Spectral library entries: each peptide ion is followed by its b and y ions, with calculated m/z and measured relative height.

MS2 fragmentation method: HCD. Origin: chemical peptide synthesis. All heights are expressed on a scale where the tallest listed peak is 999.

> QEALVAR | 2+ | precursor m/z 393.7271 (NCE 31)
m/z 175.119 (I 438) y1
m/z 229.658 (I 54) y4++
m/z 246.156 (I 613) y2
m/z 258.108 (I 97) b2
m/z 265.176 (I 20) y5++
m/z 329.146 (I 40) b3
m/z 345.224 (I 999) y3
m/z 458.309 (I 494) y4
m/z 529.346 (I 971) y5
m/z 541.298 (I 2) b5
m/z 612.335 (I 17) b6
m/z 658.388 (I 126) y6

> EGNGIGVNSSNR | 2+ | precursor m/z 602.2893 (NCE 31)
m/z 175.119 (I 153) y1
m/z 187.071 (I 75) b2
m/z 289.162 (I 27) y2
m/z 301.114 (I 30) b3
m/z 338.672 (I 5) y6++
m/z 358.136 (I 129) b4
m/z 376.194 (I 44) y3
m/z 423.725 (I 19) y8++
m/z 463.226 (I 84) y4
m/z 471.220 (I 34) b5
m/z 528.241 (I 5) b6
m/z 577.269 (I 294) y5
m/z 627.310 (I 6) b7
m/z 676.337 (I 114) y6
m/z 733.359 (I 999) y7
m/z 741.353 (I 2) b8
m/z 828.385 (I 6) b9
m/z 846.443 (I 117) y8
m/z 903.464 (I 143) y9
m/z 915.417 (I 1) b10
m/z 1017.507 (I 16) y10
m/z 1074.529 (I 5) y11

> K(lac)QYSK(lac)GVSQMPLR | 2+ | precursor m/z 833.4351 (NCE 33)
m/z 175.119 (I 105) y1
m/z 288.203 (I 18) y2
m/z 329.182 (I 546) b2
m/z 385.256 (I 276) y3
m/z 444.242 (I 13) y8++
m/z 468.245 (I 8) b7++
m/z 492.245 (I 204) b3
m/z 516.296 (I 119) y4
m/z 544.300 (I 4) y9++
m/z 579.277 (I 35) b4
m/z 644.355 (I 80) y5
m/z 669.348 (I 5) y11++
m/z 731.387 (I 370) y6
m/z 779.393 (I 16) b5
m/z 830.455 (I 108) y7
m/z 836.415 (I 16) b6
m/z 887.477 (I 748) y8
m/z 935.483 (I 15) b7
m/z 1087.593 (I 301) y9
m/z 1150.574 (I 6) b9
m/z 1174.625 (I 627) y10
m/z 1281.614 (I 8) b10
m/z 1337.688 (I 999) y11
m/z 1465.747 (I 81) y12

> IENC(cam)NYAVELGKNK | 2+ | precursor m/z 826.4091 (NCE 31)
m/z 147.113 (I 341) y1
m/z 243.134 (I 155) b2
m/z 261.156 (I 9) y2
m/z 357.177 (I 126) b3
m/z 389.251 (I 13) y3
m/z 517.208 (I 42) b4
m/z 631.250 (I 95) b5
m/z 705.346 (I 85) y12++
m/z 794.314 (I 131) b6
m/z 865.351 (I 242) b7
m/z 964.419 (I 194) b8
m/z 1093.462 (I 113) b9
m/z 1206.546 (I 38) b10
m/z 1263.567 (I 20) b11
m/z 1391.662 (I 50) b12
m/z 1409.684 (I 999) y12

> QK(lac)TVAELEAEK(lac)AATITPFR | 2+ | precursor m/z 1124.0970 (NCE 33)
m/z 175.119 (I 298) y1
m/z 329.182 (I 46) b2
m/z 419.240 (I 559) y3
m/z 520.288 (I 999) y4
m/z 633.372 (I 136) y5
m/z 734.420 (I 474) y6
m/z 805.457 (I 290) y7
m/z 876.494 (I 379) y8
m/z 1076.610 (I 211) y9
m/z 1205.652 (I 249) y10
m/z 1276.690 (I 394) y11
m/z 1405.732 (I 340) y12
m/z 1518.816 (I 291) y13
m/z 1647.859 (I 168) y14
m/z 1718.896 (I 143) y15

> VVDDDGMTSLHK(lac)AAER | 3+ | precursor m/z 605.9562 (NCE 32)
m/z 175.119 (I 323) y1
m/z 199.144 (I 474) b2
m/z 304.162 (I 35) y2
m/z 314.171 (I 56) b3
m/z 375.199 (I 77) y3
m/z 392.209 (I 165) y6++
m/z 446.236 (I 225) y4
m/z 448.751 (I 6) y7++
m/z 492.267 (I 86) y8++
m/z 542.791 (I 233) y9++
m/z 544.225 (I 14) b5
m/z 608.311 (I 112) y10++
m/z 636.822 (I 296) y11++
m/z 646.352 (I 236) y5
m/z 694.335 (I 298) y12++
m/z 751.849 (I 230) y13++
m/z 783.411 (I 382) y6
m/z 809.362 (I 999) y14++
m/z 858.896 (I 238) y15++
m/z 896.495 (I 123) y7
m/z 983.527 (I 228) y8
m/z 1084.575 (I 194) y9
m/z 1215.615 (I 14) y10
m/z 1272.636 (I 50) y11
m/z 1370.626 (I 2) b12
m/z 1387.663 (I 12) y12
m/z 1502.690 (I 9) y13

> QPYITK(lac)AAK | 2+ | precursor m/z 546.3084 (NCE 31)
m/z 147.113 (I 296) y1
m/z 218.150 (I 193) y2
m/z 226.119 (I 14) b2
m/z 289.187 (I 268) y3
m/z 295.679 (I 4) y5++
m/z 352.221 (I 15) y6++
m/z 389.182 (I 6) b3
m/z 433.753 (I 32) y7++
m/z 437.737 (I 1) b7++
m/z 482.279 (I 46) y8++
m/z 489.303 (I 184) y4
m/z 590.351 (I 999) y5
m/z 603.314 (I 5) b5
m/z 703.435 (I 274) y6
m/z 866.498 (I 380) y7
m/z 945.504 (I 36) b8
m/z 963.551 (I 6) y8

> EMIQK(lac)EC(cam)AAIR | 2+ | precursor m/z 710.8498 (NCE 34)
m/z 175.119 (I 752) y1
m/z 261.090 (I 999) b2
m/z 288.203 (I 268) y2
m/z 359.240 (I 294) y3
m/z 374.174 (I 89) b3
m/z 430.277 (I 319) y4
m/z 502.233 (I 32) b4
m/z 702.349 (I 179) b5

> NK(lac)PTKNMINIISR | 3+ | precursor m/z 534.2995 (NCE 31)
m/z 175.119 (I 223) y1
m/z 262.151 (I 158) y2
m/z 315.166 (I 61) b2
m/z 321.184 (I 23) b5++
m/z 375.235 (I 162) y3
m/z 443.726 (I 45) b7++
m/z 488.319 (I 155) y4
m/z 500.268 (I 22) b8++
m/z 513.267 (I 66) b4
m/z 595.340 (I 19) y10++
m/z 602.362 (I 999) y5
m/z 641.362 (I 181) b5
m/z 715.446 (I 204) y6
m/z 755.405 (I 234) b6
m/z 846.487 (I 73) y7
m/z 886.445 (I 63) b7
m/z 960.530 (I 79) y8
m/z 1113.572 (I 19) b9

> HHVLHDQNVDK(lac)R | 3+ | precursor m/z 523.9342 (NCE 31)
m/z 138.066 (I 105) b2++
m/z 175.119 (I 200) y1
m/z 244.142 (I 18) b4++
m/z 275.125 (I 288) b2
m/z 312.672 (I 242) b5++
m/z 370.185 (I 351) b6++
m/z 374.194 (I 140) b3
m/z 375.235 (I 999) y2
m/z 416.220 (I 29) y6++
m/z 434.215 (I 116) b7++
m/z 473.733 (I 81) y7++
m/z 487.278 (I 145) b4
m/z 490.262 (I 202) y3
m/z 491.236 (I 317) b8++
m/z 540.770 (I 96) b9++
m/z 542.263 (I 298) y8++
m/z 589.330 (I 88) y4
m/z 598.284 (I 192) b10++
m/z 624.336 (I 98) b5
m/z 648.339 (I 145) y10++
m/z 698.342 (I 16) b11++
m/z 703.373 (I 421) y5
m/z 716.868 (I 321) y11++
m/z 739.363 (I 81) b6
m/z 831.432 (I 127) y6
m/z 946.459 (I 293) y7
m/z 1083.518 (I 100) y8
m/z 1195.560 (I 41) b10
m/z 1196.602 (I 11) y9

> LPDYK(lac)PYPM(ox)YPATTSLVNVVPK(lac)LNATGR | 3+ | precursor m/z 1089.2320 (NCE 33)
m/z 175.119 (I 944) y1
m/z 211.144 (I 152) b2
m/z 464.764 (I 150) y8++
m/z 689.350 (I 180) b5
m/z 928.521 (I 999) y8
m/z 949.467 (I 139) b7
m/z 1027.589 (I 368) y9
m/z 1126.658 (I 171) y10
m/z 1193.555 (I 263) b9
m/z 1240.701 (I 333) y11
m/z 1356.618 (I 267) b10

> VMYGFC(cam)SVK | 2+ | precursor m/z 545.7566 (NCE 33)
m/z 147.113 (I 81) y1
m/z 231.116 (I 178) b2
m/z 246.181 (I 34) y2
m/z 333.213 (I 98) y3
m/z 430.702 (I 29) y7++
m/z 493.244 (I 153) y4
m/z 496.222 (I 7) y8++
m/z 640.312 (I 102) y5
m/z 697.334 (I 471) y6
m/z 860.397 (I 999) y7
m/z 991.438 (I 211) y8

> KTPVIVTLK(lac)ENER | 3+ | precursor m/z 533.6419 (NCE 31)
m/z 175.119 (I 555) y1
m/z 230.150 (I 95) b2
m/z 304.162 (I 60) y2
m/z 319.715 (I 49) b6++
m/z 327.203 (I 26) b3
m/z 370.239 (I 94) b7++
m/z 374.185 (I 136) y5++
m/z 418.204 (I 262) y3
m/z 426.271 (I 142) b4
m/z 430.727 (I 48) y6++
m/z 481.251 (I 70) y7++
m/z 539.355 (I 376) b5
m/z 547.247 (I 813) y4
m/z 638.424 (I 213) b6
m/z 685.388 (I 19) y11++
m/z 739.471 (I 159) b7
m/z 747.363 (I 999) y5
m/z 852.555 (I 125) b8
m/z 860.447 (I 263) y6
m/z 961.495 (I 293) y7
m/z 1052.671 (I 15) b9
m/z 1060.563 (I 66) y8
m/z 1173.647 (I 19) y9
m/z 1272.716 (I 12) y10